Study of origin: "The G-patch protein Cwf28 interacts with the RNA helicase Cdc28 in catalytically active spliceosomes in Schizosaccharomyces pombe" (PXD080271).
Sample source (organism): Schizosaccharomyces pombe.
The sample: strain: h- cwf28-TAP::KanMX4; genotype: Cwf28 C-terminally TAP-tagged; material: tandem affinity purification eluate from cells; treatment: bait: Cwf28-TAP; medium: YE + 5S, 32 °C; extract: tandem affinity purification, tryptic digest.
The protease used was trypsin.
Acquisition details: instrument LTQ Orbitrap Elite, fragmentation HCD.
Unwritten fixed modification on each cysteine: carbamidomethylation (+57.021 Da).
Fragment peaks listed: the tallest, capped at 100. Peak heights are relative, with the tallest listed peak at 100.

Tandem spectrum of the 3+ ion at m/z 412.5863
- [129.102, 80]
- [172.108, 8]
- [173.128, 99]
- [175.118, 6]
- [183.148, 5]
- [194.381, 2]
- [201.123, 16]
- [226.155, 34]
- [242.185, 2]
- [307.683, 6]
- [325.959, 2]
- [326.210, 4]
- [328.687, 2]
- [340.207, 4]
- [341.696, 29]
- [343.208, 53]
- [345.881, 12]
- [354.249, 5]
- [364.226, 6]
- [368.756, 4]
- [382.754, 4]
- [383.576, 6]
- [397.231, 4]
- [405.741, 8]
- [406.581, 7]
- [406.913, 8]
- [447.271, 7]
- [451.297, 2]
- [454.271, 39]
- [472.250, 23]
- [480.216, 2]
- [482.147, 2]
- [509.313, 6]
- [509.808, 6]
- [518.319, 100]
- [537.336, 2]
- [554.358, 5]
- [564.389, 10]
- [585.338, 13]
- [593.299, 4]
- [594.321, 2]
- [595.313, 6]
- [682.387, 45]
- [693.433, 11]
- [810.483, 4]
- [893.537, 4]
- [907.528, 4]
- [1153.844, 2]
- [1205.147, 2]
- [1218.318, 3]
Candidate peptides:
  SIKPKPLEPAR, very high, 99%
Chemical formula: C56H98N16O15 | Calculated monoisotopic mass: 1234.7398 Da | Precursor mass error: -2.2 ppm | Share of listed intensity explained: 78% | Bond coverage: 9 of 10 | From protein: Pre-mRNA-splicing factor cwf10 (cwf10, O94316) | Position in protein: 929-939 | Neutral mass: 1234.737 Da
Ions assigned:
y3++ 172.108
a2+ 173.128
y1+ 175.118
b2+ 201.123
int KP 226.155
int IK 242.185
b6++ 326.210
y6++ 341.696
y3+ 343.208
y9+++ 345.881
int KPK 354.249
b7++ 382.754
y10+++ 383.576
y7-NH3++ 397.231
y7++ 405.741
precursor-H2O+++ 406.581
precursor-NH3+++ 406.913
b8++ 447.271
y8++ 454.271
y4+ 472.250
y9-H2O++ 509.313
y9-NH3++ 509.808
y9++ 518.319
b5-NH3+ 537.336
b5+ 554.358
y5+ 585.338
y6+ 682.387
y7+ 810.483
b8+ 893.537
y8+ 907.528